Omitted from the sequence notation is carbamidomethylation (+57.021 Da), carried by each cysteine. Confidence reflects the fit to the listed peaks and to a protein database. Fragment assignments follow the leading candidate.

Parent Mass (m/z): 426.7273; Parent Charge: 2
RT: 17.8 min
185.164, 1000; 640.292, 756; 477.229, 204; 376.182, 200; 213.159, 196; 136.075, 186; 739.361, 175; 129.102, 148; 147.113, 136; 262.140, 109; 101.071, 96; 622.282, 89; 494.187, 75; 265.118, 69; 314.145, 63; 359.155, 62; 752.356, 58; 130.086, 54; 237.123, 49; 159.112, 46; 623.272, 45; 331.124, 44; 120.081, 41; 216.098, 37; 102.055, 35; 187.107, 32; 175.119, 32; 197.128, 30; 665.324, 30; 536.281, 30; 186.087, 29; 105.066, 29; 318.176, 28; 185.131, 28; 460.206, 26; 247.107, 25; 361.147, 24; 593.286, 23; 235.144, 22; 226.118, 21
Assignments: 147.113 is y1 +K, 262.140 is y2 +D, 376.182 is y3 +N, 477.229 is y4 +T, 640.292 is y5 +Y, 739.361 is y6 +V, 213.159 is b2 +LV, 129.102 is y1-H2O, 130.086 is y1-NH3, 359.155 is y3-NH3, 460.206 is y4-NH3, 622.282 is y5-H2O, 623.272 is y5-NH3, 185.164 is a2, 216.098 is internal TN, 237.123 is internal YT-CO, 247.107 is internal YT-H2O, 265.118 is internal YT, 331.124 is internal TND, 494.187 is internal YTND, 136.075 is Imm-Y
Call: LVYTNDK - near certain, 99%
PTMs: none
Monoisotopic mass: 851.4389 Da
Precursor mass error: +1.4 ppm
Bonds covered: 6 of 6
Source protein: Ferredoxin--NADP reductase, chloroplastic (AXG93_3612s1120, A0A176WBD1)
Protein positions: 177-183
Taxon: Marchantia polymorpha
Precursor neutral mass: 851.440 Da

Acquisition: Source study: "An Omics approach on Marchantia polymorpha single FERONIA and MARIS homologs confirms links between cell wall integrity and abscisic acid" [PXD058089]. organism=Marchantia polymorpha. Conditions of this sample: run type: fraction series; material: thallus with rhizoids; pooled conditions: Tak-1, Tak-2, Mpfer-1, Mpmri-1; extract: strong cation exchange fractionation; fraction: SCX fraction 5. Protein cleavage by trypsin. Measured on Q Exactive Plus (HCD).